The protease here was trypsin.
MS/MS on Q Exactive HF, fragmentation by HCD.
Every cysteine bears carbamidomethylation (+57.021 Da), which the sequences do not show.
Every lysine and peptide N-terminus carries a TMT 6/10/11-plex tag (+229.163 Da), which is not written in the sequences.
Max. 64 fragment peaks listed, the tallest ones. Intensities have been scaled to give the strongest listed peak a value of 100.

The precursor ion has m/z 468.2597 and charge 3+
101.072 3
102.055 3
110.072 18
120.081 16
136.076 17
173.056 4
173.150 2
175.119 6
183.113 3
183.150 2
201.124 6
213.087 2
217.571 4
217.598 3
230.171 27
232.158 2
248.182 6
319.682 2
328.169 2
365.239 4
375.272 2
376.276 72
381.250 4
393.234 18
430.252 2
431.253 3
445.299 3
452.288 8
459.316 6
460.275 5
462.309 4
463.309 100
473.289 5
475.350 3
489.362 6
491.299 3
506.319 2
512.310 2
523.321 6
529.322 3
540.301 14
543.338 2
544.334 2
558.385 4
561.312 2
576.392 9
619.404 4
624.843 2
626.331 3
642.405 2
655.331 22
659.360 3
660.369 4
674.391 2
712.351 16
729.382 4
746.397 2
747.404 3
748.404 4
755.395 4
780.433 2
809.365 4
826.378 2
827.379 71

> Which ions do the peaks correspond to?
* 463.309 = y2
* 376.276 = y1
* 827.379 = b5
* 230.171 = whole tag
* 655.331 = b3
* 393.234 = b1
* 136.076 = immonium Y
* 712.351 = b4
* 120.081 = immonium F
* 540.301 = b2
* 576.392 = y3
* 201.124 = int(LS)
* 173.056 = int(DG)
* 809.365 = b5-H2O
* 365.239 = a1
* 558.385 = y3-H2O
* 445.299 = y2-H2O
* 183.113 = int(LS-H2O)
* 512.310 = a2
* 232.158 = y2^2+
* 674.391 = y4-NH3

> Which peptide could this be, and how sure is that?
YFDGDLSK [firm, 99%]